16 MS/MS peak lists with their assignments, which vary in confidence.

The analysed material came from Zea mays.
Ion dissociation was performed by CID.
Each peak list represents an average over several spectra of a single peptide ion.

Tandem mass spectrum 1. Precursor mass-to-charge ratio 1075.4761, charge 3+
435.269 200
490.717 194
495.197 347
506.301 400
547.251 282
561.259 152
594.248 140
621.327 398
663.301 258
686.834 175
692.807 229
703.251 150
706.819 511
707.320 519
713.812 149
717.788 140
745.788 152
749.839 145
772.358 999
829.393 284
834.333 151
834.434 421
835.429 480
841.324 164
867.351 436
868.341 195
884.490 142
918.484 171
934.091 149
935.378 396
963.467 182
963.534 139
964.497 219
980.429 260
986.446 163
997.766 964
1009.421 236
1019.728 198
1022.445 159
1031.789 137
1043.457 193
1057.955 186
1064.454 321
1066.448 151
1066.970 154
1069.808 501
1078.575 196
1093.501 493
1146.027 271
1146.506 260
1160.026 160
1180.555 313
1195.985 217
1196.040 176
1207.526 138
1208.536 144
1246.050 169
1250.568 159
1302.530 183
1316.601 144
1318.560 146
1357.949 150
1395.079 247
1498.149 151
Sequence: HGN(deam)GQVSADLLSSYIN(deam)DDEDEEGGVDAFLR (confidence 80%); HGNGQ(deam)VSADLLSSYIN(deam)DDEDEEGGVDAFLR (confidence 5%)
Peak identities for the leading candidate:
mz,ion
435.269,y3
490.717,b10(2+)
495.197,b5
506.301,y4
547.251,b11(2+)
594.248,b6
621.327,y5
663.301,b7-H2O
706.819,b14-H2O(2+)
707.320,b14-NH3(2+)
717.788,y13-NH3(2+)
772.358,b15(2+)
834.434,y8
841.324,y15(2+)
867.351,b9
868.341,b9 iso1
963.467,y9
980.429,b10
1009.421,b19(2+)
1057.955,b20-H2O(2+)
1066.448,y19(2+)
1066.970,b20(2+)
1069.808,precursor-NH3(3+)
1093.501,b11
1180.555,b12
1195.985,b22(2+)
1207.526,y11
1208.536,y11 iso1
1250.568,b13-NH3
1302.530,b25(2+)
1318.560,y12-H2O

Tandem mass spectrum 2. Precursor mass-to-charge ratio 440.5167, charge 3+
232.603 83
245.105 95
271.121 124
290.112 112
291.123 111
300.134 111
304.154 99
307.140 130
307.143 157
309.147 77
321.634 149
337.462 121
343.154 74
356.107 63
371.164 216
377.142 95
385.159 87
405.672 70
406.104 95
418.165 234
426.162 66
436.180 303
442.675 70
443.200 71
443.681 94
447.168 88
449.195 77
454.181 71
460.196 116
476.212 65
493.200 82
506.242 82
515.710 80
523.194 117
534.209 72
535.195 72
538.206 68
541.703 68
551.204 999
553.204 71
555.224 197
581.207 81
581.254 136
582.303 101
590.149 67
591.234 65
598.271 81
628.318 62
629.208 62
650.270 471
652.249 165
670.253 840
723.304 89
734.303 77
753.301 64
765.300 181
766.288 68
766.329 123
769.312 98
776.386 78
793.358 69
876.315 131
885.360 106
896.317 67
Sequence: HKC(cam)EDVDEC(cam)K (confidence 99%)
Molecular formula: C51H82N16O21S2
Peak identities:
mz,ion
290.112,y2-NH3
307.143,y2
385.159,b6(2+)
418.165,y3-H2O
436.180,y3
442.675,b7(2+)
538.206,b4-NH3
551.204,y4
555.224,b4
650.270,y5
652.249,b5-H2O
670.253,b5
765.300,y6
769.312,b6
876.315,y7-H2O

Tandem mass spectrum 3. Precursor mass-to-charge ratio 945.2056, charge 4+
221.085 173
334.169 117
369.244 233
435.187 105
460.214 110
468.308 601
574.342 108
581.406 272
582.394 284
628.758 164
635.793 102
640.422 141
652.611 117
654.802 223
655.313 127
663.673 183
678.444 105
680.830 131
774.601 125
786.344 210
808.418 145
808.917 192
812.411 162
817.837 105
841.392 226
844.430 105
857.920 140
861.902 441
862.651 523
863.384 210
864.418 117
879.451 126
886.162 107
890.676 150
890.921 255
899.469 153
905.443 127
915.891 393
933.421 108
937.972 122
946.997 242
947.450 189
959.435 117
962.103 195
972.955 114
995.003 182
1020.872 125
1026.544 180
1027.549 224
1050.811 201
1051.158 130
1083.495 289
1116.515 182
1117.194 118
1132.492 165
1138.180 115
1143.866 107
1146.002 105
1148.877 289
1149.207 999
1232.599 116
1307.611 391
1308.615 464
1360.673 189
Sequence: GYLPVTTYSC(cam)HYFSNPGFAAAIGNYLTHETAQVK (confidence 90%)
Molecular formula: C173H249N43O51S
Peak identities:
mz,ion
221.085,b2
334.169,b3
680.830,y12(2+)
786.344,b13-H2O(2+)
808.418,y15(2+)
808.917,y15(2+) iso1
812.411,y7
861.902,y31(4+)
879.451,y24(3+)
972.955,b17(2+)
1026.544,y9
1027.549,y9 iso1
1083.495,y29(3+)
1116.515,y30(3+)
1148.877,y31(3+)
1149.207,y31(3+) iso1
1360.673,y12

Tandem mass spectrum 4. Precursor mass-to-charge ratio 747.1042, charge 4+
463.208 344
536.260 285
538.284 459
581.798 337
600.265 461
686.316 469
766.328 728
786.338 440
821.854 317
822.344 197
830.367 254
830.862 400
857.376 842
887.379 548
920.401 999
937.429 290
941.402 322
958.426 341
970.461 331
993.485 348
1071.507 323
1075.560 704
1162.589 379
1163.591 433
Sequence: ILVAGTHADDIGYQC(cam)GGWTIAWHGDSGK (confidence 90%)
Molecular formula: C132H193N37O41S
Peak identities:
mz,ion
463.208,y5
536.260,y10(2+)
600.265,y6
686.316,y13(2+)
766.328,y14(2+)
786.338,y7
857.376,y8
887.379,y25(3+)
920.401,y26(3+)
970.461,y9
993.485,b10
1071.507,y10
1163.591,b12

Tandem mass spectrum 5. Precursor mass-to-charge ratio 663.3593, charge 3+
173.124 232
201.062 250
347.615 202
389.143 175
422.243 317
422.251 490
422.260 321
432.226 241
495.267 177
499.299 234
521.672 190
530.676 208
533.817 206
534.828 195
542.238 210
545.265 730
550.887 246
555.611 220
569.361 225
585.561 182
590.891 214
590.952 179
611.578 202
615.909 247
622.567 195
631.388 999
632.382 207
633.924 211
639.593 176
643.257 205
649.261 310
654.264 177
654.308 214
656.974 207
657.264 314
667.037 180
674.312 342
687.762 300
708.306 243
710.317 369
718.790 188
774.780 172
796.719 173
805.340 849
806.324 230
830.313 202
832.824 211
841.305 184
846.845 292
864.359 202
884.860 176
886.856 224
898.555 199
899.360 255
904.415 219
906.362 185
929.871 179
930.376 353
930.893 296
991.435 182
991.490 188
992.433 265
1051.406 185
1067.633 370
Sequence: HVALPLPIGVSVMEPEGSR (confidence 90%)
Molecular formula: C88H146N24O26S
Peak identities:
mz,ion
499.299,b10(2+)
533.817,b11-H2O(2+)
545.265,y5
631.388,b6
632.382,b6 iso1
657.264,y6-NH3
674.312,y6
805.340,y7
898.555,b9
904.415,y8
991.435,y9

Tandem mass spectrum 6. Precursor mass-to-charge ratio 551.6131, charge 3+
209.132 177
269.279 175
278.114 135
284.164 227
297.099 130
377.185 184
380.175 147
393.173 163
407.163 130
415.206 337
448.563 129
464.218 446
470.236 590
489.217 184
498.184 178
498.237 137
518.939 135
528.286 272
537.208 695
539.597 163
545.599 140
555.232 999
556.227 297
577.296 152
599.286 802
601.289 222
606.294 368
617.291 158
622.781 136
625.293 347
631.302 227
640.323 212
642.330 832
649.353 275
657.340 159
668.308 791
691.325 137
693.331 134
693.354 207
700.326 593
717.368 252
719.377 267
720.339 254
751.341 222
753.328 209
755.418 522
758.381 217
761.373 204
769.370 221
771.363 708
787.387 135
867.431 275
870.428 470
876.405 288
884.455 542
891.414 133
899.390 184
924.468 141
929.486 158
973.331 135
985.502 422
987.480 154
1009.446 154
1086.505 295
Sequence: HVASC(cam)LTELNLMHK (confidence 99%)
Molecular formula: C70H117N21O21S2
Peak identities:
mz,ion
209.132,a2
278.114,b5(2+)
284.164,y2
377.185,b4-H2O
415.206,y3
528.286,y4
537.208,b5-H2O
545.599,precursor-H2O(3+)
555.232,b5
556.227,b5 iso1
625.293,y5-NH3
640.323,a6
642.330,y5
668.308,b6
700.326,y12-NH3(2+)
751.341,b7-H2O
755.418,y6
758.381,y13(2+)
769.370,b7
867.431,y7-NH3
884.455,y7
985.502,y8

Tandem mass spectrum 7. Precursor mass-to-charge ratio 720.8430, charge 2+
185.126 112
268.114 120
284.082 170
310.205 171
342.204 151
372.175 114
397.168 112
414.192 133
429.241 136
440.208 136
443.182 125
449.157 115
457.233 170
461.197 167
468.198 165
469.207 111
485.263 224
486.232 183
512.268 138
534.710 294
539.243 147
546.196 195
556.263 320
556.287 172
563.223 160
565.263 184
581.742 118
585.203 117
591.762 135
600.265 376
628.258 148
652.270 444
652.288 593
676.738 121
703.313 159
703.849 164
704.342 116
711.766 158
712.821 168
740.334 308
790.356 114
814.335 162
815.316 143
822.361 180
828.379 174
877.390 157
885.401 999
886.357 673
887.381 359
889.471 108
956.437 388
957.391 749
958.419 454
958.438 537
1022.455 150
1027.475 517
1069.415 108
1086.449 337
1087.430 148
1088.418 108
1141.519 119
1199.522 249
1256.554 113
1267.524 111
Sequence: LADNAAGTFSGMSAK (confidence 90%)
Molecular formula: C60H97N17O22S
Peak identities:
mz,ion
185.126,b2
397.168,b4-NH3
414.192,b4
468.198,b5-NH3
469.207,b5-NH3 iso1
539.243,b6-NH3
556.263,b6
828.379,y8
885.401,y9
956.437,y10
1027.475,y11
1141.519,y12
1256.554,y13

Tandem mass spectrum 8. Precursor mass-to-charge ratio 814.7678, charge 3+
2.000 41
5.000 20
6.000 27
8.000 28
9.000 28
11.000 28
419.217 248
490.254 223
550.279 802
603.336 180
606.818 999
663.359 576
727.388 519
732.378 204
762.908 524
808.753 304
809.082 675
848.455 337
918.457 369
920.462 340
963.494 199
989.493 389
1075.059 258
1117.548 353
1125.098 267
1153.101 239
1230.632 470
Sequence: HGVGVEGIVNHILQAWEIATGNK (confidence 99%)
Molecular formula: C109H172N32O32
Peak identities:
mz,ion
419.217,y4
490.254,y5
550.279,b11(2+)
603.336,y6
606.818,b12(2+)
663.359,b13(2+)
727.388,b14(2+)
732.378,y7
762.908,b15(2+)
808.753,precursor-H2O(3+)
809.082,precursor-NH3(3+)
848.455,b9
918.457,y8
920.462,b17(2+)
989.493,y9
1075.059,y20(2+)
1117.548,y10
1153.101,y22(2+)
1230.632,y11

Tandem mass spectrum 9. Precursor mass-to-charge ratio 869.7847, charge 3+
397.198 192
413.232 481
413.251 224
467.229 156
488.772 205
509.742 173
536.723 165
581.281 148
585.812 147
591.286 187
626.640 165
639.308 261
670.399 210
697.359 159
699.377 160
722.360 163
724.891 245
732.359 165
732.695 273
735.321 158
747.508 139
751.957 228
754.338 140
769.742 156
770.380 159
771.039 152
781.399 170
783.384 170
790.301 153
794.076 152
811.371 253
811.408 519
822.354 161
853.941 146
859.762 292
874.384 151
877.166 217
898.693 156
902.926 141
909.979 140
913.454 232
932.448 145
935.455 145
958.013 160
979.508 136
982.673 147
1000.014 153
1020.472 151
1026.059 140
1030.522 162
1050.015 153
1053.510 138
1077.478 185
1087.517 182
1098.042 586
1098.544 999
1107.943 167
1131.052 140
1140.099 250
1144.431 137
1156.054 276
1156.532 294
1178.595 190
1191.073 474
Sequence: IIADPWSPLDISNVQFPFPHWK (confidence 60%)
Peak identities:
mz,ion
413.232,b4
783.384,b7
811.408,y6
1098.042,y18(2+)
1098.544,y18(2+) iso1
1191.073,y20(2+)

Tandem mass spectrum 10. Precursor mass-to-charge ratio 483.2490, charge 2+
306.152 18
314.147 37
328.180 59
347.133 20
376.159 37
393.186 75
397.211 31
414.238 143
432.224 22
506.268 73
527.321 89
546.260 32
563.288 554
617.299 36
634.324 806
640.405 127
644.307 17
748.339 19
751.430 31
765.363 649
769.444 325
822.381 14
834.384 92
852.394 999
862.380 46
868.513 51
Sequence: ISMAGLSMR (confidence 99%)
Molecular formula: C39H72N12O12S2
Peak identities:
mz,ion
306.152,y2
314.147,b3-H2O
347.133,internal-SMAG
376.159,y3-NH3
393.186,y3
506.268,y4
546.260,y5-NH3
563.288,y5
617.299,y6-NH3
634.324,y6
748.339,y7-NH3
765.363,y7
834.384,y8-H2O
852.394,y8

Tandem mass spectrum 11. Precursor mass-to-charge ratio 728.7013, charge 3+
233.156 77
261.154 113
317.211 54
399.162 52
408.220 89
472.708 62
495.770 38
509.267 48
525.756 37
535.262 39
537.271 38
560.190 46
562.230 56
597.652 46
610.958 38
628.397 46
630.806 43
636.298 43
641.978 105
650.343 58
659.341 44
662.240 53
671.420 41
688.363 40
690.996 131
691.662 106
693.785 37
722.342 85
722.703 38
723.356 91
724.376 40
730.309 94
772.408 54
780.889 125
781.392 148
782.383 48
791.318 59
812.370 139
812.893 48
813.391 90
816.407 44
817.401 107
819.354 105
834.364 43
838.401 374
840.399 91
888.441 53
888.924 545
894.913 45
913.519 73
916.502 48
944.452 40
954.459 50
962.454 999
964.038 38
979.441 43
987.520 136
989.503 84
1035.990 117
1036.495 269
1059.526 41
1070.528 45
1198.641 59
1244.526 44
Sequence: LFFTN(deam)DAC(cam)VKEETPSALLK (confidence 90%)
Molecular formula: C98H154N22O32S
Peak identities:
mz,ion
261.154,b2
408.220,b3
509.267,b4
628.397,y6
641.978,y17(3+)
690.996,y18(3+)
780.889,y14(2+)
781.392,y14(2+) iso1
838.401,y15(2+)
888.924,y16(2+)
962.454,y17(2+)
987.520,y9
1035.990,y18(2+)
1036.495,y18(2+) iso1

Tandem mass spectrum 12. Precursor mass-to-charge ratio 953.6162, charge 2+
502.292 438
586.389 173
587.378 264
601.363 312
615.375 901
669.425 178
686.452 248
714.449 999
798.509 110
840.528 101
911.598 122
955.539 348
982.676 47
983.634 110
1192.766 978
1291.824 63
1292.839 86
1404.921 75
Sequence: ILQFLVPLAILGLAVAVR (confidence 90%)
Molecular formula: C93H160N22O20
Peak identities:
mz,ion
502.292,b4
587.378,a5
615.375,b5
686.452,a6
714.449,b6
798.509,y8
840.528,y16(2+)
911.598,y9
1192.766,y12
1291.824,y13
1292.839,y13 iso1
1404.921,y14

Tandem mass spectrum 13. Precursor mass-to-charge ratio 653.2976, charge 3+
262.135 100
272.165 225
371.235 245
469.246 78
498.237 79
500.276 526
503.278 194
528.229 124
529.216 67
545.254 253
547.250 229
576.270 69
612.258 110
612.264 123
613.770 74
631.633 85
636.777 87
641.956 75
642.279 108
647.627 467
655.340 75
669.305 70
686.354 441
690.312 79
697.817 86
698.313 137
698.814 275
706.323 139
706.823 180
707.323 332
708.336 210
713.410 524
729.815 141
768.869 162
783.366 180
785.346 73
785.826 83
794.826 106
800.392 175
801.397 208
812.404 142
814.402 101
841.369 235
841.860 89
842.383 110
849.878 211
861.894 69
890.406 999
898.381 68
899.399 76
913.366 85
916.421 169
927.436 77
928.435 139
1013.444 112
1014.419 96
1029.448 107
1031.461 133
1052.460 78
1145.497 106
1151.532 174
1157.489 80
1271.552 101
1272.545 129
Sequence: KMPGMPGLDN(deam)DN(deam)WEVPR (confidence 99%)
Molecular formula: C84H128N22O28S2
Peak identities:
mz,ion
272.165,y2
371.235,y3
500.276,y4
528.229,b5-NH3
545.254,b5
636.777,b12(2+)
647.627,precursor-NH3(3+)
686.354,y5
698.313,y12-H2O(2+)
698.814,y12-NH3(2+)
707.323,y12(2+)
729.815,b13(2+)
783.366,y6-H2O
785.346,b14-H2O(2+)
785.826,b14-NH3(2+)
801.397,y6
812.404,b8
841.369,y15-NH3(2+)
841.860,y15-NH3(2+) iso1
849.878,y15(2+)
898.381,y7-H2O
899.399,y7-NH3
916.421,y7
927.436,b9
1013.444,y8-H2O
1014.419,y8-NH3
1031.461,y8
1157.489,b11
1272.545,b12

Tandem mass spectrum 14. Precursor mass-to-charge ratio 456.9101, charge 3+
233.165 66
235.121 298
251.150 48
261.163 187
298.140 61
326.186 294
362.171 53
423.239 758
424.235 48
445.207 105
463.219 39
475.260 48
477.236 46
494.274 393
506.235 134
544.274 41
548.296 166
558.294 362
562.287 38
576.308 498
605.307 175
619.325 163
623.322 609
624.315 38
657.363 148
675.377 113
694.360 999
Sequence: IFVDTVAEAPHIG (confidence 99%)
Molecular formula: C63H97N15O19
Peak identities:
mz,ion
233.165,a2
235.121,internal-PH
251.150,internal-HI
261.163,b2
298.140,internal-EAP
326.186,y3
362.171,internal-FVD
423.239,y4
424.235,y4 iso1
463.219,internal-FVDT
475.260,b4
494.274,y5
558.294,b5-H2O
576.308,b5
605.307,y6-H2O
619.325,y12-H2O(2+)
623.322,y6
624.315,y6 iso1
657.363,b6-H2O
675.377,b6
694.360,y7

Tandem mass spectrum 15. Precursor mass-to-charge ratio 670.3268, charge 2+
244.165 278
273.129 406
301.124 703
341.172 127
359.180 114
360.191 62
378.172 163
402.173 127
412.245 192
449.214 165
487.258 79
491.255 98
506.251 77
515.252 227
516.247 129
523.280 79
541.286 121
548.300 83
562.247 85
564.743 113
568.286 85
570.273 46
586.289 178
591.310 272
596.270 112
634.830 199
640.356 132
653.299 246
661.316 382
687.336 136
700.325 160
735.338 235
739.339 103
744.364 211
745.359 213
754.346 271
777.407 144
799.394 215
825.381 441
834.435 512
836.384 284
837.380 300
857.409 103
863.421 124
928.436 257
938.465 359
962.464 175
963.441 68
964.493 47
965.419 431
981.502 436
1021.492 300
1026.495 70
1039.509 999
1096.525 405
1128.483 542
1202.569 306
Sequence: HYTLATGFAC(cam)AK (confidence 99%)
Molecular formula: C60H90N16O17S
Peak identities:
mz,ion
273.129,a2
301.124,b2
378.172,y3
402.173,b3
449.214,y4
487.258,a4
515.252,b4
516.247,b4 iso1
568.286,b5-H2O
586.289,b5
596.270,y5
653.299,y6
661.316,precursor-H2O(2+)
687.336,b6
744.364,b7
754.346,y7
825.381,y8
938.465,y9
962.464,b9
1021.492,y10-H2O
1039.509,y10
1202.569,y11

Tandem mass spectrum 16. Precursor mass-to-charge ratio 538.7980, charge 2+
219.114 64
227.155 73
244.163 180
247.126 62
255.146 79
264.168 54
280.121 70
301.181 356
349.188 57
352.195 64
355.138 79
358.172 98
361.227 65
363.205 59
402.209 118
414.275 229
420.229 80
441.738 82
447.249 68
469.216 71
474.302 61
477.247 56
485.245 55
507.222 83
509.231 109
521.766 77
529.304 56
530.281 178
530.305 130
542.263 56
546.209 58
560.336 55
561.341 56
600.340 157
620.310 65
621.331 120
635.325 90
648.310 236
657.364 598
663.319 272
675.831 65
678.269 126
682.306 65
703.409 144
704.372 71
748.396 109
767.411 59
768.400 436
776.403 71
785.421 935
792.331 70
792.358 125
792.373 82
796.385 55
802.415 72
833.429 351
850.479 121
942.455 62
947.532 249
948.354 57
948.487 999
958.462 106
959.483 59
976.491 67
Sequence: KYQGWLGPK (confidence 99%)
Molecular formula: C52H77N13O12
Peak identities:
mz,ion
244.163,y2
264.168,a2
301.181,y3
402.209,b3-H2O
414.275,y4
420.229,b3
477.247,b4
485.245,internal-QGWL
530.281,precursor-NH3(2+)
600.340,y5
635.325,a5
657.364,y6
663.319,b5
768.400,y7-NH3
776.403,b6
785.421,y7
833.429,b7
948.487,y8